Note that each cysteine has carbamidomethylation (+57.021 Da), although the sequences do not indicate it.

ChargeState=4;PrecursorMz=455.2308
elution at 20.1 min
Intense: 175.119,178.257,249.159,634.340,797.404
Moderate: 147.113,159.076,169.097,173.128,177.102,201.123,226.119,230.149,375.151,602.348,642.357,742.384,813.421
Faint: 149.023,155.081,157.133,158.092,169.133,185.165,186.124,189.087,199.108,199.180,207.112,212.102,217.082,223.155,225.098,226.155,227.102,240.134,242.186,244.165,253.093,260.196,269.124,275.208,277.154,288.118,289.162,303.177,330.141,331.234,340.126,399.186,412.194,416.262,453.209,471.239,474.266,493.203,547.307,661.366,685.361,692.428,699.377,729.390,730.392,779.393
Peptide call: ASGNYATVISHN(deam)PETKK (75%)
Neutral mass: 1816.894 Da
Assignments: y1 at 147.113, y2 at 275.208, y5 at 602.348, y8++ at 471.239, b2 at 159.076, b4 at 330.141, b5 at 493.203

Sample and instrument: Organism: Homo sapiens. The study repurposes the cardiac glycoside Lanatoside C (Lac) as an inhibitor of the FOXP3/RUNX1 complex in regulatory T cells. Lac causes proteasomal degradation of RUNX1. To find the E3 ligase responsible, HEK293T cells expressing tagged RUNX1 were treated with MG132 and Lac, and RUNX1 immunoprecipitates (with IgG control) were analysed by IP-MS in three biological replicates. The proteins underwent trypsin digestion. Run on Orbitrap Fusion Lumos, fragmented with HCD.